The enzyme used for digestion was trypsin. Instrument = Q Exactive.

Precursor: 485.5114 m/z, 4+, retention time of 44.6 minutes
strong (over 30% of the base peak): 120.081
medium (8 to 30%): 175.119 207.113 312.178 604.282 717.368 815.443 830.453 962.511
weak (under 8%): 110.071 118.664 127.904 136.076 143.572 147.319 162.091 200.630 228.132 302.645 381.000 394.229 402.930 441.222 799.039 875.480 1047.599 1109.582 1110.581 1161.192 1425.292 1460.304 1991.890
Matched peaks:
mz,ion
175.119,y1 +R
312.178,y2 +H
441.222,y3 +E
604.282,y4 +Y
302.645,y4^2+
717.368,y5 +I
830.453,y6 +L
962.511,b8
1109.582,b9 +F
207.113,a2
110.071,imm H
120.081,imm F
136.076,imm Y
1110.581,b9 M+1
Proposed peptide: FSVDRPFLFLIYEHR (prob. 99%)
Elemental formula: C94H135N23O22
Measured neutral mass: 1938.016 Da
Order not fixed by the main ion series: F1-L8